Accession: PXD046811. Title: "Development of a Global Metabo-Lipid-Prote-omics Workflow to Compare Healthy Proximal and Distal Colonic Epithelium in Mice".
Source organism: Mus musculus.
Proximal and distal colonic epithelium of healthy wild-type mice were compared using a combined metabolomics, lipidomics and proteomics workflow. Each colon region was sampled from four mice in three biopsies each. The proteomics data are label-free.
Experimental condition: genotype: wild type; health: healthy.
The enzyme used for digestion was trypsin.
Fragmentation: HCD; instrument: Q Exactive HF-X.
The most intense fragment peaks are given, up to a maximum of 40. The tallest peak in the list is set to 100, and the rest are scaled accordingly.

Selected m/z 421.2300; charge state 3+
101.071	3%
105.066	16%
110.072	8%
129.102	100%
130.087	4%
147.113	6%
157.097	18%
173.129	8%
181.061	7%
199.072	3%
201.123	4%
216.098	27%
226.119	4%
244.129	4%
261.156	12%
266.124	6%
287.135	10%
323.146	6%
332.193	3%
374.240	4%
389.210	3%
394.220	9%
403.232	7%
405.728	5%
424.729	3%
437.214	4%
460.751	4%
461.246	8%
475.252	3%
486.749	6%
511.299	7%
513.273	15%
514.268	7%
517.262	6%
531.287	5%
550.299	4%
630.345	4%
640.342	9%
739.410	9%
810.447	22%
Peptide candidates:
* SKVSDLTQAANK, probability 90%
Modifications: none; Chemical formula: C52H92N16O20; Monoisotopic mass: 1260.6674 Da; Share of listed intensity explained: 39%; Organism: Mus musculus; Observed mass: 1260.668 Da; Order not fixed by the main ion series: S1-D5
Assignments:
101.071	3% = imm Q
105.066	16% = ?
110.072	8% = ?
129.102	100% = y1-H2O+
130.087	4% = y1-NH3+
147.113	6% = y1+
157.097	18% = ?
173.129	8% = ?
181.061	7% = ?
199.072	3% = ?
201.123	4% = ?
216.098	27% = ?
226.119	4% = ?
244.129	4% = y2-NH3+
261.156	12% = y2+
266.124	6% = ?
287.135	10% = ?
323.146	6% = ?
332.193	3% = y3+
374.240	4% = ?
389.210	3% = ?
394.220	9% = ?
403.232	7% = y4+
405.728	5% = ?
424.729	3% = ?
437.214	4% = ?
460.751	4% = ?
461.246	8% = ?
475.252	3% = ?
486.749	6% = ?
511.299	7% = ?
513.273	15% = ?
514.268	7% = ?
517.262	6% = b5+
531.287	5% = y5+
550.299	4% = ?
630.345	4% = b6+
640.342	9% = ?
739.410	9% = ?
810.447	22% = ?